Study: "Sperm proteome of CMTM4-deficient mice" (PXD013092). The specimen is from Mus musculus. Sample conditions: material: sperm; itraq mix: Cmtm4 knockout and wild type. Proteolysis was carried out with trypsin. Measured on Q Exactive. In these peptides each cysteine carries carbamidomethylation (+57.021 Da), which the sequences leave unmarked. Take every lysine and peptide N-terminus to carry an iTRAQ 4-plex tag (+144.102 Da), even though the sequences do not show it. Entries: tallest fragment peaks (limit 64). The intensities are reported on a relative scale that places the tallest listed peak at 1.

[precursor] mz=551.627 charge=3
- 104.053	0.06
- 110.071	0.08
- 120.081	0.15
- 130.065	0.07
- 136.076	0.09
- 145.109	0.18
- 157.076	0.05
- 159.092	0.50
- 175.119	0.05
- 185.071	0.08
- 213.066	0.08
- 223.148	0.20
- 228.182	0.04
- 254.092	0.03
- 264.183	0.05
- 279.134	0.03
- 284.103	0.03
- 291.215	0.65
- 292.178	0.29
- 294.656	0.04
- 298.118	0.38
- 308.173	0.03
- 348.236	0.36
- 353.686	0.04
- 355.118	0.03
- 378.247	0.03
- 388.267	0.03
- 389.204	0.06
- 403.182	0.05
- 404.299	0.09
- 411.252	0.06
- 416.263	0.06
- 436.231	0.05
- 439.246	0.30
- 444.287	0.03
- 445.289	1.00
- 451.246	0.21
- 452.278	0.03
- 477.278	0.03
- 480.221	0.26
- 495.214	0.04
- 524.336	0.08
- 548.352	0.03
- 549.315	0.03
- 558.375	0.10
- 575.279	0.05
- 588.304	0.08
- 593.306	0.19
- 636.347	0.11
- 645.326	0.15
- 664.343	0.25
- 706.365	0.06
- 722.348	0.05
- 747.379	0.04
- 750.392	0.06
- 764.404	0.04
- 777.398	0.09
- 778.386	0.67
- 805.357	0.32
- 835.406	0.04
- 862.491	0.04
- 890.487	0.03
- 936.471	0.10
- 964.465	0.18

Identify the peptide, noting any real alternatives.
YGDLANWMIPGK
How sure: high, 99%

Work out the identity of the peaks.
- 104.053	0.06 M immonium
- 110.071	0.08 ?
- 120.081	0.15 ?
- 130.065	0.07 ?
- 136.076	0.09 Y immonium
- 145.109	0.18 whole tag
- 157.076	0.05 ?
- 159.092	0.50 W immonium
- 175.119	0.05 ?
- 185.071	0.08 ?
- 213.066	0.08 ?
- 223.148	0.20 y3(2+)
- 228.182	0.04 ?
- 254.092	0.03 ?
- 264.183	0.05 ?
- 279.134	0.03 ?
- 284.103	0.03 ?
- 291.215	0.65 y1
- 292.178	0.29 ?
- 294.656	0.04 ?
- 298.118	0.38 ?
- 308.173	0.03 b1
- 348.236	0.36 y2
- 353.686	0.04 ?
- 355.118	0.03 ?
- 378.247	0.03 ?
- 388.267	0.03 ?
- 389.204	0.06 ?
- 403.182	0.05 ?
- 404.299	0.09 ?
- 411.252	0.06 ?
- 416.263	0.06 ?
- 436.231	0.05 ?
- 439.246	0.30 ?
- 444.287	0.03 ?
- 445.289	1.00 y3
- 451.246	0.21 ?
- 452.278	0.03 ?
- 477.278	0.03 ?
- 480.221	0.26 b3
- 495.214	0.04 ?
- 524.336	0.08 ?
- 548.352	0.03 ?
- 549.315	0.03 ?
- 558.375	0.10 y4
- 575.279	0.05 ?
- 588.304	0.08 ?
- 593.306	0.19 b4
- 636.347	0.11 a5
- 645.326	0.15 ?
- 664.343	0.25 b5
- 706.365	0.06 ?
- 722.348	0.05 ?
- 747.379	0.04 ?
- 750.392	0.06 a6
- 764.404	0.04 ?
- 777.398	0.09 ?
- 778.386	0.67 b6
- 805.357	0.32 ?
- 835.406	0.04 ?
- 862.491	0.04 ?
- 890.487	0.03 ?
- 936.471	0.10 a7
- 964.465	0.18 b7

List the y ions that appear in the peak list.
y1, y2, y3 and y4.

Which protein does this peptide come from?
Succinyl-CoA:3-ketoacid coenzyme A transferase 1, mitochondrial (Oxct1, Q9D0K2), residues 407 to 418.